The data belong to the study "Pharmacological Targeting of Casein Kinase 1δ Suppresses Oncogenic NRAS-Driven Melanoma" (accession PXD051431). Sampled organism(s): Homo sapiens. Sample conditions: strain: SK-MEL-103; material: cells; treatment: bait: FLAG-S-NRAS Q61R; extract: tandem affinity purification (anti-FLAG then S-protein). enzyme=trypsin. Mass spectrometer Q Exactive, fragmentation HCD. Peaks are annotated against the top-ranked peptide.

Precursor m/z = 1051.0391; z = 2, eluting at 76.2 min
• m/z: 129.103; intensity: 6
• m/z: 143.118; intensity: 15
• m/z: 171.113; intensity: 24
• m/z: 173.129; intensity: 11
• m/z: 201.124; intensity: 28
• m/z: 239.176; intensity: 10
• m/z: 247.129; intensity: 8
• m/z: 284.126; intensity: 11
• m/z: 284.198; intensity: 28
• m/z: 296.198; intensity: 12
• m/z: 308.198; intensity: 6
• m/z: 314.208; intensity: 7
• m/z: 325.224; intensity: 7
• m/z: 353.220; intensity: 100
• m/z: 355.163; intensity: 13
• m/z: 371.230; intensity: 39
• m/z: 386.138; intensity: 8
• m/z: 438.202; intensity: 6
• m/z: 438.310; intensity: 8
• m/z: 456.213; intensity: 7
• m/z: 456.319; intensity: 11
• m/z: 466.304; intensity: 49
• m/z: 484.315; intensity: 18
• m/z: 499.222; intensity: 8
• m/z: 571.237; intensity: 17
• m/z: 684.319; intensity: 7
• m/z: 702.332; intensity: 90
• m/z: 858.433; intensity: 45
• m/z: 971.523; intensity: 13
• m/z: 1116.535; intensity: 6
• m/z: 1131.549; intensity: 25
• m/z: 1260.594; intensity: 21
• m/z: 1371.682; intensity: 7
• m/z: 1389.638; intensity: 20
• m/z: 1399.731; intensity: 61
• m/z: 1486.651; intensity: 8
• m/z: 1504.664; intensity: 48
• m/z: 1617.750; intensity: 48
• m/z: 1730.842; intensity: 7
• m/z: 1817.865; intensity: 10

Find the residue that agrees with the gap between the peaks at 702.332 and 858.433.
The spacing comes out at 156.101. That corresponds to arginine (R), residue mass 156.101.

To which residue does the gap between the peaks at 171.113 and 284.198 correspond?
The peaks are 113.085 apart, matching leucine or isoleucine (L/I) with residue mass 113.084.

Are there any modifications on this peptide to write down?
Yes, the peptide carries carbamidomethylation on C10.

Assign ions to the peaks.
247.129 is y2; 702.332 is y7; 858.433 is y8; 971.523 is y9; 1131.549 is y10; 1260.594 is y11; 1389.638 is y12; 1504.664 is y13; 1617.750 is y14; 1730.842 is y15; 1817.865 is y16; 171.113 is b2; 284.198 is b3; 371.230 is b4; 484.315 is b5; 1399.731 is b12; 684.319 is y7-H2O; 1486.651 is y13-H2O; 353.220 is b4-H2O; 466.304 is b5-H2O; 143.118 is a2; 456.319 is a5; 173.129 is internal IS-CO; 201.124 is internal IS; 284.126 is internal PGE; 296.198 is internal IIS-H2O; 314.208 is internal IIS; 355.163 is internal PGEA; 456.213 is internal PGEAT; 571.237 is internal PGEATD

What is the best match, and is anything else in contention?
GIISILDEEC[+57.0215]LRPGEATDL [99%]

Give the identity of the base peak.
Identity of m/z 353.220: b4-H2O - the first 4 residues (GIIS), charge 1+ after loss of water.

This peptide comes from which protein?
Unconventional myosin-Ic (MYO1C, O00159), residues 489 to 507.

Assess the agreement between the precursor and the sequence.
The calculated m/z comes out at 1051.0277, for an error of +10.8 ppm.